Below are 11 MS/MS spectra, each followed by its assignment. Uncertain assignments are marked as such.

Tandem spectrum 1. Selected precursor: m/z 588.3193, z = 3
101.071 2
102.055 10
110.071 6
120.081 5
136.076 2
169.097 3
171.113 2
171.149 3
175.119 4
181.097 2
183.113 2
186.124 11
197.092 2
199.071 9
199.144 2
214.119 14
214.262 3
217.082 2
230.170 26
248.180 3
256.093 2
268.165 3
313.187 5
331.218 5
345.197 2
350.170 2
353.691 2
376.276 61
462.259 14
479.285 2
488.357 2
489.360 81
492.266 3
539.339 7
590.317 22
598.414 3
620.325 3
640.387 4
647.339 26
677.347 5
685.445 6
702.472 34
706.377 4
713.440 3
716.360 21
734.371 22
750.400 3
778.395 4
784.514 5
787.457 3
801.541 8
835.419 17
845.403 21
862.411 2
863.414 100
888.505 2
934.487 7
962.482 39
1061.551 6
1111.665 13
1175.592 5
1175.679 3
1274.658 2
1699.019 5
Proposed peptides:
1. (tmt)-DFQGTPTFTYK(tmt)	90%
PTMs: a TMT 6/10/11-plex tag on the N-terminus and a TMT 6/10/11-plex tag on K11 | Species: Homo sapiens
Annotation: imm Q = 101.071, imm F = 120.081, imm Y = 136.076, intact tag = 230.170, b1 = 345.197, y1 = 376.276, b2 = 492.266, y2 = 539.339, b3 = 620.325, y3 = 640.387, b4 = 677.347, a5 = 750.400, b5 = 778.395, y4 = 787.457, y5 = 888.505

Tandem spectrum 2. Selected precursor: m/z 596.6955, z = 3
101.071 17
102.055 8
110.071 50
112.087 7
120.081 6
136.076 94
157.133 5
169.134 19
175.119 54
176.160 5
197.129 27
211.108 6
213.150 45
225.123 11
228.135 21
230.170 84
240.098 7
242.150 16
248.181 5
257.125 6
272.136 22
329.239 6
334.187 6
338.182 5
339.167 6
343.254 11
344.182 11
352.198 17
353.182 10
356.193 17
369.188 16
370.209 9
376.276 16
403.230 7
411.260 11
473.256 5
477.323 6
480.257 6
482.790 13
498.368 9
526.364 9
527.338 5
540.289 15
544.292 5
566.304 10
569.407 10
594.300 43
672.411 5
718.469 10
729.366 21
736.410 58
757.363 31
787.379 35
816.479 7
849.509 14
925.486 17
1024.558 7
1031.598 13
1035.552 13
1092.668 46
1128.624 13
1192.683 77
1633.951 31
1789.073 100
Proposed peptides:
1. (tmt)-LLESQLQSQK(tmt)R	55%
2. something else	45%
Annotation: imm Q = 101.071, imm E = 102.055, imm R-17 = 112.087, y1 = 175.119, intact tag = 230.170, b1 = 343.254, b4 = 672.411, b8 = 1128.624

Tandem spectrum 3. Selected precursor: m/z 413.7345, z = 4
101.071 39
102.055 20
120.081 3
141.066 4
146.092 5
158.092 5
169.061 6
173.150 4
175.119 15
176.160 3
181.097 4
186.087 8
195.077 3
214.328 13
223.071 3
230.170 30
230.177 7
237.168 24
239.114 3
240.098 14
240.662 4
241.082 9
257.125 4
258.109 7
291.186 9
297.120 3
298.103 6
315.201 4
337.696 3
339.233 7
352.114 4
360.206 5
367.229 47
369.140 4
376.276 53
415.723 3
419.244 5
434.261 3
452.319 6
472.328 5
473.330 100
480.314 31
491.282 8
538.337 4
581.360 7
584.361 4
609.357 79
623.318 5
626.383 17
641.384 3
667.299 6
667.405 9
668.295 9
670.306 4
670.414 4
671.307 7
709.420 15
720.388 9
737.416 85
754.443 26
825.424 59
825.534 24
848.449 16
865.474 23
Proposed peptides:
1. (tmt)-HLEQQEGQPK(tmt)	99%
PTMs: a TMT 6/10/11-plex tag on the N-terminus and a TMT 6/10/11-plex tag on K10 | Species: Homo sapiens
Annotation: imm Q = 101.071, imm E = 102.055, internal GQ-28 = 158.092, internal GQ = 186.087, intact tag = 230.170, y2^2+ = 237.168, internal EQ-18 = 240.098, b2^2+ = 240.662, internal QQ = 257.125, internal EQ = 258.109, a1 = 339.233, b4-18^2+ = 360.206, b1 = 367.229, y1 = 376.276, a2 = 452.319, y2 = 473.330, b2 = 480.314, a3 = 581.360, y3-17 = 584.361, b3 = 609.357, y4-17 = 641.384, a4 = 709.420, b4-17 = 720.388, b4 = 737.416, b5-17 = 848.449, b5 = 865.474

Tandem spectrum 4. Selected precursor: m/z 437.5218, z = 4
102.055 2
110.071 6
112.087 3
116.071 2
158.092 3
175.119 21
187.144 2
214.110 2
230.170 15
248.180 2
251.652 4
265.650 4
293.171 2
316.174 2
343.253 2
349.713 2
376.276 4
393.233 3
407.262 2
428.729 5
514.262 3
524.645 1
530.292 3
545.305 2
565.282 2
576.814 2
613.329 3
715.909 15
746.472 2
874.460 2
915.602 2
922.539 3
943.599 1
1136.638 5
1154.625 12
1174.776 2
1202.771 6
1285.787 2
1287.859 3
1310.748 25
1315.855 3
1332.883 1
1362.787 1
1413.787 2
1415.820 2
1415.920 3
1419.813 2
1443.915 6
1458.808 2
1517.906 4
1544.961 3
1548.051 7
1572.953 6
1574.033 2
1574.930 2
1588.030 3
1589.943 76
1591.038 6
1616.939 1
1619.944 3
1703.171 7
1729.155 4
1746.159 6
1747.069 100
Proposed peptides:
1. (tmt)-EK(tmt)K(tmt)ELQER	85%
2. (tmt)-EK(tmt)K(tmt)EIQER	5%
Mass alone cannot separate the I and L versions.
PTMs: a TMT 6/10/11-plex tag on the N-terminus, a TMT 6/10/11-plex tag on K2 and a TMT 6/10/11-plex tag on K3
Annotation under the best match: imm E = 102.055, imm R-17 = 112.087, y1-17 = 158.092, y1 = 175.119, intact tag = 230.170, y4 = 545.305, a4 = 1174.776, b4 = 1202.771, a5 = 1287.859, b5 = 1315.855, a6 = 1415.920, b6 = 1443.915, a7 = 1544.961, b7 = 1572.953, p = 1747.069

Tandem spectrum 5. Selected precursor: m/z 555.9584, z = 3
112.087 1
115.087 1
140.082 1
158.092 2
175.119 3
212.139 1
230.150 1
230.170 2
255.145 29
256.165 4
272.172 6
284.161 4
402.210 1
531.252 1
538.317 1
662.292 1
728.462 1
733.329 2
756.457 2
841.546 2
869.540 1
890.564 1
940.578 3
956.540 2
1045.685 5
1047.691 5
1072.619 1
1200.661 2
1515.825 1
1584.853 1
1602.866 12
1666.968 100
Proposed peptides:
1. (tmt)-RPVSSIAMEM(ox)SGR	75%
2. (tmt)-RPVSSIAM(ox)EMSGR	15%
The fragments leave the site open.
Species: Homo sapiens
Annotation under the best match: imm R-17 = 112.087, y1-17 = 158.092, y1 = 175.119, intact tag = 230.170, y4-64 = 402.210, y5-64 = 531.252, y6-64 = 662.292, a5 = 728.462, y7-64 = 733.329, b5 = 756.457, a6 = 841.546, b6 = 869.540, b7 = 940.578, b9 = 1200.661

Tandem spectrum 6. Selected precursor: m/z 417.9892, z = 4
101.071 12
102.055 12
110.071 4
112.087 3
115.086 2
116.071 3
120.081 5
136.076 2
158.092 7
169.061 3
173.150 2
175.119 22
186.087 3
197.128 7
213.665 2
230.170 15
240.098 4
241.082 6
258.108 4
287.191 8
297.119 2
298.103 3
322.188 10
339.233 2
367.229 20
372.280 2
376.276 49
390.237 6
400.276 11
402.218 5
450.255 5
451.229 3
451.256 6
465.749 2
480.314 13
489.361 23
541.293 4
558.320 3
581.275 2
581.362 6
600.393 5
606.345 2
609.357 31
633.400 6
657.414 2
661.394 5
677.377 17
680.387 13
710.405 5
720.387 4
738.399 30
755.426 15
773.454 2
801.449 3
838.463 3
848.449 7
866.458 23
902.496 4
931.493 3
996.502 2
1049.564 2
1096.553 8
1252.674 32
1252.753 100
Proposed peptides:
1. (tmt)-HLEEQEGQLK(tmt)	99%
PTMs: a TMT 6/10/11-plex tag on the N-terminus and a TMT 6/10/11-plex tag on K10 | Species: Homo sapiens
Annotation: imm Q = 101.071, imm E = 102.055, imm H = 110.071, intact tag = 230.170, a1 = 339.233, b1 = 367.229, y1 = 376.276, b2 = 480.314, y2 = 489.361, a3 = 581.362, y3-17 = 600.393, b3 = 609.357, y4-17 = 657.414, a4 = 710.405, b4-18 = 720.387, b4 = 738.399, a5 = 838.463, b5-18 = 848.449, b5 = 866.458

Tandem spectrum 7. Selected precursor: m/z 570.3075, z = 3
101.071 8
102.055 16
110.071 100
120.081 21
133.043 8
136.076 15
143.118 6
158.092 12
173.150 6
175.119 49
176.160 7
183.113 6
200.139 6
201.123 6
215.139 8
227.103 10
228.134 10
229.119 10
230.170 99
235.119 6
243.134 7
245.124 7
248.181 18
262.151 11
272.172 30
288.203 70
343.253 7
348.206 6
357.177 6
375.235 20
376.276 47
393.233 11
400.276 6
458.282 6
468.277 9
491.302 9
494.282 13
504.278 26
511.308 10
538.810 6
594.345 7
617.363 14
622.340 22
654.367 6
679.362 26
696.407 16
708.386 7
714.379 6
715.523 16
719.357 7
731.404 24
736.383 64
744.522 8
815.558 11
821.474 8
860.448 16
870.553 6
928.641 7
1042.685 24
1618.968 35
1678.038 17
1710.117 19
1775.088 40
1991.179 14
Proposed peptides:
1. (tmt)-YTQGGLENLELSR	99%
PTMs: a TMT 6/10/11-plex tag on the N-terminus | Species: Homo sapiens
Annotation: imm Q = 101.071, imm E = 102.055, imm Y = 136.076, y1-17 = 158.092, y1 = 175.119, internal GGL = 228.134, intact tag = 230.170, y2-17 = 245.124, y2 = 262.151, internal LEN = 357.177, y3 = 375.235, b1 = 393.233, b2 = 494.282, y4 = 504.278, a3 = 594.345, y5 = 617.363, b3 = 622.340, b4 = 679.362, a5 = 708.386, y6-17 = 714.379, b5-17 = 719.357, y6 = 731.404, b5 = 736.383, y7 = 860.448

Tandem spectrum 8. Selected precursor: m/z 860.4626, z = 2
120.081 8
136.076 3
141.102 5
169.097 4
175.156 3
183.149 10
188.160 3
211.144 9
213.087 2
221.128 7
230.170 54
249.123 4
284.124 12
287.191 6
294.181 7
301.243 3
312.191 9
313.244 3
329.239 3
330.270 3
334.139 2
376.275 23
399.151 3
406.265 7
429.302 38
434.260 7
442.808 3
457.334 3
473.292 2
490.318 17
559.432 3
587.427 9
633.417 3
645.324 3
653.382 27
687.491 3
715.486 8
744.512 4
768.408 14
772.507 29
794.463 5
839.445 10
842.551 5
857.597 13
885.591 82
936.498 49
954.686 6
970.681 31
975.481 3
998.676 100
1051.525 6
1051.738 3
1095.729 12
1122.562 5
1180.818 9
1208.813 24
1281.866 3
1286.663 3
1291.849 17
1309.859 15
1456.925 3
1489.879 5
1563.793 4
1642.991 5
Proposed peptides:
1. (tmt)-GFPTIC(cam)YFEK(tmt)	90%
PTMs: a TMT 6/10/11-plex tag on the N-terminus, carbamidomethylation on C6 and a TMT 6/10/11-plex tag on K10 | Species: Homo sapiens
Annotation: imm F = 120.081, imm Y = 136.076, intact tag = 230.170, b1 = 287.191, y1 = 376.275, a2 = 406.265, b2 = 434.260, y5 = 975.481, y8 = 1286.663

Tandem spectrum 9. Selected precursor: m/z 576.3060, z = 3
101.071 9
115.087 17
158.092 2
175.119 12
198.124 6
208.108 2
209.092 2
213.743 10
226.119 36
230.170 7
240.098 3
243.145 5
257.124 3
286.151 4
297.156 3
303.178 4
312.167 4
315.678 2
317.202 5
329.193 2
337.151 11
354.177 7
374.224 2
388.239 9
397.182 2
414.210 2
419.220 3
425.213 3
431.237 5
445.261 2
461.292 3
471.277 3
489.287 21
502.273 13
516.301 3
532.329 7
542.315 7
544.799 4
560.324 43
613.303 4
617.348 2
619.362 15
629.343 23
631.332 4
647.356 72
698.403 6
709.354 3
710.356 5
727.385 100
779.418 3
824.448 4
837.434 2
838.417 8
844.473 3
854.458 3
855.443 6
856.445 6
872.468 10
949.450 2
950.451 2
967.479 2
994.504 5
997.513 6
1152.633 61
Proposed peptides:
1. (tmt)-SATASPQQPQAQQR	99%
PTMs: a TMT 6/10/11-plex tag on the N-terminus
Annotation: imm Q = 101.071, y1-17 = 158.092, y1 = 175.119, internal PQ-28 = 198.124, internal PQ = 226.119, intact tag = 230.170, internal QQ = 257.124, y2-17 = 286.151, internal PQA = 297.156, y2 = 303.178, b1 = 317.202, internal PQQ = 354.177, b2 = 388.239, y3-17 = 414.210, internal QPQA = 425.213, y3 = 431.237, a3 = 461.292, b3-18 = 471.277, b3 = 489.287, y4 = 502.273, a4 = 532.329, b4-18 = 542.315, b4 = 560.324, y5-17 = 613.303, a5 = 619.362, b5-18 = 629.343, b5 = 647.356, y6-17 = 710.356, y6 = 727.385, y7-17 = 838.417, a7 = 844.473, b7-18 = 854.458, y7 = 855.443, y7 isotope = 856.445, b7 = 872.468

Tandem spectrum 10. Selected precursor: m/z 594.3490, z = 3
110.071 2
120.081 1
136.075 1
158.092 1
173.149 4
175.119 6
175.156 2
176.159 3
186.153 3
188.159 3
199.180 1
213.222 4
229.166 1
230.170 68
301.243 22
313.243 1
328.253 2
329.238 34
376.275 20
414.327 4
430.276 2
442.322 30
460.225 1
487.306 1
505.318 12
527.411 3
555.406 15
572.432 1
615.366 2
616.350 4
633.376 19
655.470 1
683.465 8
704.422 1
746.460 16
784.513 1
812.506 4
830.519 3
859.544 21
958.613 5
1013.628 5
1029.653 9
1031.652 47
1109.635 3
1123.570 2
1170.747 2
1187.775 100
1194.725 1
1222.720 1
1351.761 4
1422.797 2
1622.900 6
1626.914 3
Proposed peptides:
1. (tmt)-SGK(tmt)QYSIEAALR	90%
PTMs: a TMT 6/10/11-plex tag on the N-terminus and a TMT 6/10/11-plex tag on K3 | Species: Homo sapiens
Annotation: imm Y = 136.075, y1-17 = 158.092, y1 = 175.119, intact tag = 230.170, y4 = 430.276, b4 = 859.544, b6 = 1109.635, a7 = 1194.725, b7 = 1222.720, b8 = 1351.761, b9 = 1422.797

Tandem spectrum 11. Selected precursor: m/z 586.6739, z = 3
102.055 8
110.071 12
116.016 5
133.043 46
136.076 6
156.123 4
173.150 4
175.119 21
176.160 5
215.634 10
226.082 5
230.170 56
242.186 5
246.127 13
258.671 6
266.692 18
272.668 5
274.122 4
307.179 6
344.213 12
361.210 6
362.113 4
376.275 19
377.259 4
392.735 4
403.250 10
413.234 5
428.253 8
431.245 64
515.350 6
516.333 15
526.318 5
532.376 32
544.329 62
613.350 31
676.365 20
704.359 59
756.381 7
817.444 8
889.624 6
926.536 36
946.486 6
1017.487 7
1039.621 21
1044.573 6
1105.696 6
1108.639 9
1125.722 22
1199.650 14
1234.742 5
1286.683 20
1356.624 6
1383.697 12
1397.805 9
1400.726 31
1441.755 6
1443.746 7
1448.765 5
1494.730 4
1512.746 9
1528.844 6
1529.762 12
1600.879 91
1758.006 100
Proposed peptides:
1. (tmt)-MYESEGK(tmt)VK(tmt)	90%
PTMs: a TMT 6/10/11-plex tag on the N-terminus, a TMT 6/10/11-plex tag on K7 and a TMT 6/10/11-plex tag on K9 | Species: Homo sapiens
Annotation: imm E = 102.055, imm Y = 136.076, intact tag = 230.170, b1 = 361.210, y1 = 376.275, y4 = 889.624, y6 = 1105.696, y7 = 1234.742, y8 = 1397.805, p = 1758.006

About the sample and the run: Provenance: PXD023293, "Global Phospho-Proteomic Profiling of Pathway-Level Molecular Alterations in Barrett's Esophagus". This one is from Homo sapiens. Proteins were subjected to digestion with trypsin. Instrument for these spectra: Q Exactive HF-X. Multiply charged fragments may be listed at their singly charged m/z, since the data were charge-deconvoluted.